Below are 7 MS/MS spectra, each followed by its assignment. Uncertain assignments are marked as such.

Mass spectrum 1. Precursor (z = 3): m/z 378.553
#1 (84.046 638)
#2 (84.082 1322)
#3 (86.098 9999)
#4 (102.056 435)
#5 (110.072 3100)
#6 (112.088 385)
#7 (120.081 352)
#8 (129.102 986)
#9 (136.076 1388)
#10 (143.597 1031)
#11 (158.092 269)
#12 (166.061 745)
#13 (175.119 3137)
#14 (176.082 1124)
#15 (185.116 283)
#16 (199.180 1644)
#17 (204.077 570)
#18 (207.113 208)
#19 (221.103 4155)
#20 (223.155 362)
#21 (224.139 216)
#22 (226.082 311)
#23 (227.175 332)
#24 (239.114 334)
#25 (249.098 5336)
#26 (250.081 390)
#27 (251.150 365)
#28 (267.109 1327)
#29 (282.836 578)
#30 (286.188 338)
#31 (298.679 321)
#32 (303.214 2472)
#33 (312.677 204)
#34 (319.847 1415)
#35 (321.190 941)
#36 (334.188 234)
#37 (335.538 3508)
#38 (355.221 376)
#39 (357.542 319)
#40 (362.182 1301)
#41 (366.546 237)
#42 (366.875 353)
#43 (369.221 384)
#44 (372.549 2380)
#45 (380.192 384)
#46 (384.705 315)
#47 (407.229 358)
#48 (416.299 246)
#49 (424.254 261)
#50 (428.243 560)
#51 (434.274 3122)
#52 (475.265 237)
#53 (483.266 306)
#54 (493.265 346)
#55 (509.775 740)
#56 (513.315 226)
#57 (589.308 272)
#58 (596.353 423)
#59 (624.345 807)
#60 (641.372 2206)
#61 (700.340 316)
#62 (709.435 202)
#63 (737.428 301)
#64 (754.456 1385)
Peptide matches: {"EHLLD(-18.01)QLKR": 0.90}
Molecular formula: C50H84N16O14; Calculated monoisotopic mass: 1132.6353 Da; Protein match: Kinesin-like protein KIF11 (KIF11, P52732)
Peak identities:
y1 175.119
y2 303.214
y3 416.299
y5 641.372
y5²⁺ 321.190
y6 754.456
y7²⁺ 434.274
y8³⁺ 335.538
b2 267.109
b3 380.192
y1-NH3 158.092
y2-NH3 286.188
y2-NH3²⁺ 143.597
y5-NH3 624.345
y5-NH3²⁺ 312.677
y6-NH3 737.428
y6-NH3²⁺ 369.221
b2-H2O 249.098
b3-H2O 362.182
b4-H2O 475.265
b6-H2O 700.340
a1 102.056
a2 239.114
p-H2O³⁺ 372.549
int(LL-CO) 199.180
int(HL-CO) 223.155
int(D(-18.01)Q) 226.082
int(LL) 227.175
int(HL) 251.150
E-H2O immonium 84.046
K-NH3 immonium 84.082
L/I immonium 86.098
H immonium 110.072
R-NH3 immonium 112.088

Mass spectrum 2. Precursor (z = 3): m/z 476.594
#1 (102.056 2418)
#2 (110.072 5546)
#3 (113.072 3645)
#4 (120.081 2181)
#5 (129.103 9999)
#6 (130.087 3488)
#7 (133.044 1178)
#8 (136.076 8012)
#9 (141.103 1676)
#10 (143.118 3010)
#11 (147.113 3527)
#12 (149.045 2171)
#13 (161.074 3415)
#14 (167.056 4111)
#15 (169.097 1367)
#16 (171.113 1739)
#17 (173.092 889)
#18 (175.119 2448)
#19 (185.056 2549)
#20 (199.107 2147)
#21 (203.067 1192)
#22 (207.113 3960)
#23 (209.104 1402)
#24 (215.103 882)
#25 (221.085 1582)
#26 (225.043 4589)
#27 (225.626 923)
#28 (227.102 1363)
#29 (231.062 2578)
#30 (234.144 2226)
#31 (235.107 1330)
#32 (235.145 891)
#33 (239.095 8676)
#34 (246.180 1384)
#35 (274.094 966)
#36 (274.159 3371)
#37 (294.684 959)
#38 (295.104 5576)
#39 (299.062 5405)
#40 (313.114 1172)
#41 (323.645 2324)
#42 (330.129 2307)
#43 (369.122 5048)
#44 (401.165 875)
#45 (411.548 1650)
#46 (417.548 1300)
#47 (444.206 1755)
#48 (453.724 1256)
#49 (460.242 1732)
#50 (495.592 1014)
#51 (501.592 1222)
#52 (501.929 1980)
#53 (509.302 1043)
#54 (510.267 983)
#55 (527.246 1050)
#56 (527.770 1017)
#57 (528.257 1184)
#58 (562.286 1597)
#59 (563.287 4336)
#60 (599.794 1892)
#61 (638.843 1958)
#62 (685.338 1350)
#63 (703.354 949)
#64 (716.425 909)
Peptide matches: {"HAE(+57.02)KAPTNIVYK": 0.20, "HAEK(+57.02)APTNIVYK": 0.20, "none of these": 0.60}
These differ only in where the modification sits.
Peak identities (best match):
y1 147.113
b2 209.104
b8²⁺ 453.724
b9²⁺ 510.267
y1-H2O 129.103
y1-NH3 130.087
H immonium 110.072
Y immonium 136.076

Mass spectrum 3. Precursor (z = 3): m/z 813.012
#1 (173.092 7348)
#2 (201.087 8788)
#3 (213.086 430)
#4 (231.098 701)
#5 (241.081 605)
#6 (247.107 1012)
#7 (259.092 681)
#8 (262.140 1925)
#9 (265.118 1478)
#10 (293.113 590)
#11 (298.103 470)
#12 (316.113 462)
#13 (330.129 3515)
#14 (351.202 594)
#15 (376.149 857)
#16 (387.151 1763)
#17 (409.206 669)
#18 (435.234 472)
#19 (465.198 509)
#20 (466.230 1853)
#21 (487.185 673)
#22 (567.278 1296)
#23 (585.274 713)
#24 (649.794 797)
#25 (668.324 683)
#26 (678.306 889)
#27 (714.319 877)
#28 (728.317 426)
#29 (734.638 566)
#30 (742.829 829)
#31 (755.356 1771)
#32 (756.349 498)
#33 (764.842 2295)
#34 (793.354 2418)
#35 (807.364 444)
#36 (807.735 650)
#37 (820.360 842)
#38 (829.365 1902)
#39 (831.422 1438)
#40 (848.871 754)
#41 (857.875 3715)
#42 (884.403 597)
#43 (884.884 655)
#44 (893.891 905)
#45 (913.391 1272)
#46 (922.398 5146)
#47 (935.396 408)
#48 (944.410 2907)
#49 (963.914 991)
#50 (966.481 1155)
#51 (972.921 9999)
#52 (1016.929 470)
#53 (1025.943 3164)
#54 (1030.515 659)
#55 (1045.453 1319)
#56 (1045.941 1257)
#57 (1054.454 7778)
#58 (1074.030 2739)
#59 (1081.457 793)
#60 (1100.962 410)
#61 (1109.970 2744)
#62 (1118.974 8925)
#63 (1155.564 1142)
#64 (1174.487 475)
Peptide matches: {"AEEYTEETEE(+57.02)REESTTGFDK": 0.15, "AEEYTE(+57.02)ETEEREESTTGFDK": 0.15, "AEEYTEE(+57.02)TEEREESTTGFDK": 0.15, "AEEYTEETE(+57.02)EREESTTGFDK": 0.15, "none of these": 0.40}
These differ only in where the modification sits.
Peak identities (best match):
y2 262.140
y3 409.206
y4 466.230
y5 567.278
y6 668.324
y7 755.356
y8 884.403
y10²⁺ 585.274
y11²⁺ 678.306
y12²⁺ 742.829
y13²⁺ 793.354
y14²⁺ 857.875
y15²⁺ 922.398
y16²⁺ 972.921
y17²⁺ 1054.454
y18²⁺ 1118.974
b2 201.087
b3 330.129
y14-H2O²⁺ 848.871
y15-H2O²⁺ 913.391
y16-H2O²⁺ 963.914
y17-H2O²⁺ 1045.453
y17-NH3²⁺ 1045.941
y18-H2O²⁺ 1109.970
y19-H2O²⁺ 1174.487
a2 173.092
int(TE-H2O) 213.086
int(TE) 231.098
int(EE-H2O) 241.081
int(YT-H2O) 247.107
int(EE) 259.092
int(YT) 265.118
int(EY) 293.113
int(EE(+57.02)-H2O) 298.103
int(EE(+57.02)) 316.113

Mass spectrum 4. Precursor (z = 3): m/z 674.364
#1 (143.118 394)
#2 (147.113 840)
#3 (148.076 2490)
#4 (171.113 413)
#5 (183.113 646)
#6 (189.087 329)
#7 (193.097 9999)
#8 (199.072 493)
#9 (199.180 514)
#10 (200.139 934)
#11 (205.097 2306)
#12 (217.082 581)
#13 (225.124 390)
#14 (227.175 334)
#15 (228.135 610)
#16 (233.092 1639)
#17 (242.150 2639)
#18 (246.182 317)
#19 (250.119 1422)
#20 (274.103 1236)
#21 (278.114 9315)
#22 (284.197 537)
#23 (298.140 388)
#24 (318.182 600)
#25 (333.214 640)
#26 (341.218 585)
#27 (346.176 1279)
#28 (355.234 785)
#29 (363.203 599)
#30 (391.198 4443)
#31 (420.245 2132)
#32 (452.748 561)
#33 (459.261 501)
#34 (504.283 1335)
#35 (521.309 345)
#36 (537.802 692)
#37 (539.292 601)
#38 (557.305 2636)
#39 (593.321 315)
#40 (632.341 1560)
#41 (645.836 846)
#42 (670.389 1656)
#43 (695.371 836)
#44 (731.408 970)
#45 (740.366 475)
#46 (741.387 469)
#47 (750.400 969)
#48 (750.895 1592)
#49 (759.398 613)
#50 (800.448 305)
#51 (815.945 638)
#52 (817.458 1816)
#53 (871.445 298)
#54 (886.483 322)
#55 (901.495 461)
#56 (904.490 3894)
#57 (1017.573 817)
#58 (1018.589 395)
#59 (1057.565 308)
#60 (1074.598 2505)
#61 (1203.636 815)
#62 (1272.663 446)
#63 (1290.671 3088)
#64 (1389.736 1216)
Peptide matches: {"(+57.02)-YGLLQVSEGLSFLHSSVK": 0.75, "none of these": 0.25}
Peak identities:
y1 147.113
y2 246.182
y3 333.214
y4 420.245
y5 557.305
y6 670.389
y7 817.458
y8 904.490
y8²⁺ 452.748
y9 1017.573
y10 1074.598
y10²⁺ 537.802
y11 1203.636
y12 1290.671
y12²⁺ 645.836
y13 1389.736
y13²⁺ 695.371
y14²⁺ 759.398
y15²⁺ 815.945
b2 278.114
b3 391.198
b4 504.283
b5 632.341
b6 731.408
y5-H2O 539.292
y8-H2O 886.483
y10-NH3 1057.565
y11-H2O²⁺ 593.321
y12-H2O 1272.663
y14-H2O²⁺ 750.400
y14-NH3²⁺ 750.895
a1 193.097
a2 250.119
a3 363.203
int(GL-CO) 143.118
int(GL) 171.113
int(SE-CO) 189.087
int(SE-H2O) 199.072
int(LL-CO) 199.180
int(QV-CO) 200.139
int(SE) 217.082
int(LL) 227.175
int(QV) 228.135
int(LQ) 242.150
int(SEG) 274.103
int(GLL) 284.197
int(LQV) 341.218
int(LLQ) 355.234

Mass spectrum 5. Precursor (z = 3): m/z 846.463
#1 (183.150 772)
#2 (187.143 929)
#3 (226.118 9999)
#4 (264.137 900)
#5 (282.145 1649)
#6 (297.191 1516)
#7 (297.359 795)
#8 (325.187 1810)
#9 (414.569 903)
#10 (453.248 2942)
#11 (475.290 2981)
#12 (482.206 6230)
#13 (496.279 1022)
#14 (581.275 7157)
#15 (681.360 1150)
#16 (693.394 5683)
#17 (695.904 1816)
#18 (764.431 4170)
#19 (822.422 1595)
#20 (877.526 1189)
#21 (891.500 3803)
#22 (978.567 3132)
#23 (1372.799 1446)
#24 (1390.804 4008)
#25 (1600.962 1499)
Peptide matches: {"C(+57.02)LPQ(-17.03)VQLDPLPTTLTLAFASQLK": 0.35, "none of these": 0.65}
Peak identities:
y4 475.290
y6 693.394
y7 764.431
y8 877.526
y9 978.567
y13 1390.804
y13²⁺ 695.904
y15 1600.962
b4 482.206
b5 581.275
b7 822.422
y13-H2O 1372.799

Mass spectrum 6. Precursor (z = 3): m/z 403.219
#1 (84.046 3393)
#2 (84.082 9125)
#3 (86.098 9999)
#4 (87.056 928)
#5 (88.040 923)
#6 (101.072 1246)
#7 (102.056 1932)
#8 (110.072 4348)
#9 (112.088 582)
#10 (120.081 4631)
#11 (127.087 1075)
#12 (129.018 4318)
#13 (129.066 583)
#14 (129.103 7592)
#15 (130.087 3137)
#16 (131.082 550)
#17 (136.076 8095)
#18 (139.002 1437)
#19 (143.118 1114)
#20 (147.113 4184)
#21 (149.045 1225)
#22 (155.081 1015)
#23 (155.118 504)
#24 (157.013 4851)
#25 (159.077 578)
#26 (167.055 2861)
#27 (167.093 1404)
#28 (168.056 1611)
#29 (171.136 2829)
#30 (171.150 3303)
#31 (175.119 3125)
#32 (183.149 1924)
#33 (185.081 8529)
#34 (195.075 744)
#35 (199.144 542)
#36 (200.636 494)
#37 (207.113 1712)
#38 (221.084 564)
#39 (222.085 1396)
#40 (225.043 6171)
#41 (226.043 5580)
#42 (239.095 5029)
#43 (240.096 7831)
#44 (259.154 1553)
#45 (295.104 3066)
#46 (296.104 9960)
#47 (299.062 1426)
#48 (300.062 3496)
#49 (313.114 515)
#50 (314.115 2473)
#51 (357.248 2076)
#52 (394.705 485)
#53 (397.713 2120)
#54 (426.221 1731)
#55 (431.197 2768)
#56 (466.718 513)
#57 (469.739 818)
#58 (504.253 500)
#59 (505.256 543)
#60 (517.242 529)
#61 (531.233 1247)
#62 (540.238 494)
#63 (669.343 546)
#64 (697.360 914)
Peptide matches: {"VVASGPGLEH(+57.02)GK": 0.50, "VVASGPGLE(+57.02)HGK": 0.25, "none of these": 0.25}
These differ only in where the modification sits.
Peak identities (best match):
y1 147.113
y6 697.360
y7²⁺ 397.713
y8²⁺ 426.221
y9²⁺ 469.739
y10²⁺ 505.256
b2 199.144
y1-H2O 129.103
y1-NH3 130.087
a2 171.150
E-H2O immonium 84.046
K-NH3 immonium 84.082
L/I immonium 86.098
E immonium 102.056
H immonium 110.072

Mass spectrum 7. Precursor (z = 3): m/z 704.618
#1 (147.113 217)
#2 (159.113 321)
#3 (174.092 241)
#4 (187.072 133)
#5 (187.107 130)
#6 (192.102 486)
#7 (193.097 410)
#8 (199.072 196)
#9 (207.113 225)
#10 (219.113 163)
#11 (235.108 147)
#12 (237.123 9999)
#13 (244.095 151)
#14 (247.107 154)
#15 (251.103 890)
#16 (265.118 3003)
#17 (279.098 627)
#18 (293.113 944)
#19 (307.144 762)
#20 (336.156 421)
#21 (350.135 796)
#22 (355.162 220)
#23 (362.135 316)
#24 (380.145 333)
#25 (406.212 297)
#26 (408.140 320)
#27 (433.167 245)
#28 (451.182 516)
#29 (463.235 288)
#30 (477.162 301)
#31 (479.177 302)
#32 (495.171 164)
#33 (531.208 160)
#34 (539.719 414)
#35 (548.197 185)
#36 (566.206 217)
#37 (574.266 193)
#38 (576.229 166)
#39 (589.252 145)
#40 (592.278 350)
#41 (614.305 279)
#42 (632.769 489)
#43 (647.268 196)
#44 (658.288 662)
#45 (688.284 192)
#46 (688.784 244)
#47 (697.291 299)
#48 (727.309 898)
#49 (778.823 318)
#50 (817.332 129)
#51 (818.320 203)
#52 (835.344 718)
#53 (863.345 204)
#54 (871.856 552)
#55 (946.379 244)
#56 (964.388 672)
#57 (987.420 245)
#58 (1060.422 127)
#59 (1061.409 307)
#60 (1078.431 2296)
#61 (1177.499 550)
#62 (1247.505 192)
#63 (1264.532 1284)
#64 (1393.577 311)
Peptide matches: no confident match

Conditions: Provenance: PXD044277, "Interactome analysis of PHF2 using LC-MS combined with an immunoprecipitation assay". The sample was prepared from Homo sapiens. Sample details: strain: HepG2; material: cells; genotype: overexpression of Flag/SBP-tagged PHF2; extract: anti-Flag affinity pull-down; treatment: bait: Flag/SBP-PHF2. The digest was prepared with trypsin. Acquired on Q Exactive with HCD.